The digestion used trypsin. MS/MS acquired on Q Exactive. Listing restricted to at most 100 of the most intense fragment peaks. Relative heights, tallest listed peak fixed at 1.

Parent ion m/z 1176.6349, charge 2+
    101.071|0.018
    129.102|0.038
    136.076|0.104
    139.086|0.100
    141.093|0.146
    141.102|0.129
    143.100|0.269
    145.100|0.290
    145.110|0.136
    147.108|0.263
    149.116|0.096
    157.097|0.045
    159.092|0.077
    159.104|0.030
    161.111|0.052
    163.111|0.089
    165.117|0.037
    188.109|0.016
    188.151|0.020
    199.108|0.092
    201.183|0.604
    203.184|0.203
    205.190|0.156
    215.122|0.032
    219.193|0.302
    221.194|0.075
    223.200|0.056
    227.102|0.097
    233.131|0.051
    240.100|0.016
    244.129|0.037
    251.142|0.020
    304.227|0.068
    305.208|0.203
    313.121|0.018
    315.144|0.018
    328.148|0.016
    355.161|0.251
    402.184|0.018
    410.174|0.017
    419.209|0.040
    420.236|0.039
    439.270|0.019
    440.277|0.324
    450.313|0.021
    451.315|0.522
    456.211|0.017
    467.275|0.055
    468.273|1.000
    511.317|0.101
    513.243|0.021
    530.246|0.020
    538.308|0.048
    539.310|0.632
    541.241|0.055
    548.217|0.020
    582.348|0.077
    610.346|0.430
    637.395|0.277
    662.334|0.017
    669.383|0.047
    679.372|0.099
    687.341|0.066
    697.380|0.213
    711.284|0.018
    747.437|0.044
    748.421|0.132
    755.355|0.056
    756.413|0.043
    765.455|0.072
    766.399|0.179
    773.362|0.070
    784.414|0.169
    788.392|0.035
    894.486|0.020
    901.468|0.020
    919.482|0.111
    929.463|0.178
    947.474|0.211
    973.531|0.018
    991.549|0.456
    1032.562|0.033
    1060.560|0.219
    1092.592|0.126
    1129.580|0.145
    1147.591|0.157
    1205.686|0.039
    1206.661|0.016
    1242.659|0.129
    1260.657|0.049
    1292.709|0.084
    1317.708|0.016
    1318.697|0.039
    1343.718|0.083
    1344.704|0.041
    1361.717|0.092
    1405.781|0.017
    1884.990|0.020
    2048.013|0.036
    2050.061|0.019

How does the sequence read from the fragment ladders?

At charge 2+, a precursor m/z of 1176.6349 gives a neutral mass of 2351.255 Da.

y fragments, read from the C-terminus, starting with one water and one proton (19.018):
y1 451.315: +432.297 = K(+304.21)
y2 637.395: +186.080 = W
y3 765.455: +128.060 = Q
y4 894.486: +129.031 = E
y5 991.549: +97.063 = P
y6 1092.592: +101.043 = T
y7 1205.686: +113.094 = L/I
y8 1292.709: +87.023 = S
y9 1405.781: +113.072 = L/I
y ion 1884.990: +479.209 = residues left unassigned
MH+ - last y ion: 467.27 = Y with the terminal +304.21

Reading the b ions from the N-terminus, with a proton (1.007) as the start:
b1 468.273: +467.266 = Y with the terminal +304.21
b2 539.310: +71.037 = A
b3 610.346: +71.036 = A
b4 697.380: +87.034 = S
b5 784.414: +87.034 = S
b6 947.474: +163.060 = Y
b7 1060.560: +113.086 = L/I
b8 1147.591: +87.031 = S
b9 1260.657: +113.066 = L/I
b10 1361.717: +101.060 = T

The peptide comes out as [iTRAQ8plex]-YAASSYLSLTPEQWK[iTRAQ8plex], calculated mass 2351.262 Da. Telling L from I takes more than these masses.

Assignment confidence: high
Assignments:
- 101.071: imm(Q)
- 136.076: imm(Y)
- 159.092: imm(W)
- 199.108: TP internal
- 227.102: PE internal
- 315.144: QW internal
- 328.148: TPE internal
- 355.161: PEQ internal
- 440.277: a1
- 451.315: y1
- 468.273: b1
- 511.317: a2
- 539.310: b2
- 541.241: PEQW internal
- 582.348: a3
- 610.346: b3
- 637.395: y2
- 669.383: a4
- 679.372: b4-H2O
- 697.380: b4
- 747.437: y3-H2O
- 748.421: y3-NH3
- 756.413: a5
- 765.455: y3
- 766.399: b5-H2O
- 784.414: b5
- 894.486: y4
- 919.482: a6
- 929.463: b6-H2O
- 947.474: b6
- 973.531: y5-H2O
- 991.549: y5
- 1032.562: a7
- 1060.560: b7
- 1092.592: y6
- 1129.580: b8-H2O
- 1147.591: b8
- 1205.686: y7
- 1242.659: b9-H2O
- 1260.657: b9
- 1292.709: y8
- 1343.718: b10-H2O
- 1361.717: b10
- 1405.781: y9
- 1884.990: y14